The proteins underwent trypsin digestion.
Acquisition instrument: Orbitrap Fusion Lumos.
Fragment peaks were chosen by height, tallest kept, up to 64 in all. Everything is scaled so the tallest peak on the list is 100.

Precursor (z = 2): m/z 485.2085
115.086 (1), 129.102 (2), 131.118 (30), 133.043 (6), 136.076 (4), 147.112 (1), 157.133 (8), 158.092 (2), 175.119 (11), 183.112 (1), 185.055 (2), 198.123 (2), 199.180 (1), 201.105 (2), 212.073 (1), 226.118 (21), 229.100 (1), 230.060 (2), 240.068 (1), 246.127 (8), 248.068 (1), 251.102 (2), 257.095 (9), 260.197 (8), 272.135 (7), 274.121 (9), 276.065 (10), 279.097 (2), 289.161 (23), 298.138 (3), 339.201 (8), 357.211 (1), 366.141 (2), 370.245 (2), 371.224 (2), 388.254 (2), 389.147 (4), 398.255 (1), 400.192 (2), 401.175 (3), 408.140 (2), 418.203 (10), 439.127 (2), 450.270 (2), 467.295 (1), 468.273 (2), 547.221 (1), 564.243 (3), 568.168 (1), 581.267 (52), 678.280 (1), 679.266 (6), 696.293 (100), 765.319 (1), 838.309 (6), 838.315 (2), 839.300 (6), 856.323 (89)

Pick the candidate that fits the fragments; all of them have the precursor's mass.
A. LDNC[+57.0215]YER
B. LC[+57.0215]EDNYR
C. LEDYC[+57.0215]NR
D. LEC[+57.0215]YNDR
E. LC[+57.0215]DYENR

E
How many b and y ions does each candidate match? 2 for A, 4 for B, 3 for C, 2 for D and 8 for E.

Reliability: high, 99%
Peak assignments: 133.043 -> imm. C(cam), 136.076 -> imm. Y, 158.092 -> y1-NH3+, 175.119 -> y1+, 246.127 -> a2+, 248.068 -> internal C[+57.0215]D-CO, 251.102 -> internal DY-CO, 272.135 -> y2-NH3+, 274.121 -> b2+, 276.065 -> internal C[+57.0215]D, 279.097 -> internal DY, 289.161 -> y2+, 389.147 -> b3+, 400.192 -> y3-H2O+, 401.175 -> y3-NH3+, 408.140 -> internal DYE, 418.203 -> y3+, 439.127 -> internal C[+57.0215]DY, 564.243 -> y4-NH3+, 568.168 -> internal C[+57.0215]DYE, 581.267 -> y4+, 678.280 -> y5-H2O+, 679.266 -> y5-NH3+, 696.293 -> y5+, 838.315 -> y6-H2O+, 839.300 -> y6-NH3+, 856.323 -> y6+